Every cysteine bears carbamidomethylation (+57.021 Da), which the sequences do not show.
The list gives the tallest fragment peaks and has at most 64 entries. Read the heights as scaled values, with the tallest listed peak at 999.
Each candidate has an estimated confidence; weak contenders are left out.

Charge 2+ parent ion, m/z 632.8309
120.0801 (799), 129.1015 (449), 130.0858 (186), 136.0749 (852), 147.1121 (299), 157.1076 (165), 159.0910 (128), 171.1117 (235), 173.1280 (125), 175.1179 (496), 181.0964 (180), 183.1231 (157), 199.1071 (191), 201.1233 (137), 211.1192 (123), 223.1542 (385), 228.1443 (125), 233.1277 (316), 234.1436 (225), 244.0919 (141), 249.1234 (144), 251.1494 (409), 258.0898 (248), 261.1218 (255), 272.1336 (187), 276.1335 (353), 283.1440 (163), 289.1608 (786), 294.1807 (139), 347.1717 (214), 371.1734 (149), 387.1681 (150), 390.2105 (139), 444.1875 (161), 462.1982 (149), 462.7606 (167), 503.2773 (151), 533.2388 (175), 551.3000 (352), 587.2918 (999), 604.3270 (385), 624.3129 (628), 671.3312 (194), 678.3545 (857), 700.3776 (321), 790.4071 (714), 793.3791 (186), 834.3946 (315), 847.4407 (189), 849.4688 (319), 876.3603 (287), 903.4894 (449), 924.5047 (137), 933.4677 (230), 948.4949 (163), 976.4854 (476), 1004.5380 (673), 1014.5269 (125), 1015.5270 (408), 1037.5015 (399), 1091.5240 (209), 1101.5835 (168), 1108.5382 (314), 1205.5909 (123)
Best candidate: YPTLWTEQVK
Posterior probability: 0.99
Lower-ranked matches: nothing close
Formula: C60H89N13O17
Precursor error: -2.1 ppm
Bond coverage: 7 of 9
Precursor neutral mass: 1263.647 Da
Order taken from the database: E7-V9
Peak assignments: 136.0749: immonium Y | 790.4071: y6 | 1004.5380: y8 | 624.3129: p-17^2 | 903.4894: y7 | 129.1015: y1-18 | 604.3270: y5 | 551.3000: y9^2 | 233.1277: a2 | 147.1121: y1 | 261.1218: b2 | 130.0858: y1-17 | 1101.5835: y9 | 503.2773: y4 | 159.0910: immonium W
Another precursor seems to contribute: RAPFDLFENR, charge 2, m/z 632.82; its peaks: 175.1179: y1 | 228.1443: b2 | 289.1608: y2 | 587.2918: b5 | 678.3545: y5 | 700.3776: b6 | 793.3791: y6 | 847.4407: b7 | 976.4854: b8 | 1037.5015: y8 | 1108.5382: y9

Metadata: The sample material stems from Homo sapiens. Sample conditions: material: retinal pigment epithelium, organelle-enriched fraction; clinical group: no AMD (Minnesota Grading System stage 1). Digestion of the proteins employed trypsin. Data were collected on Orbitrap Fusion Lumos.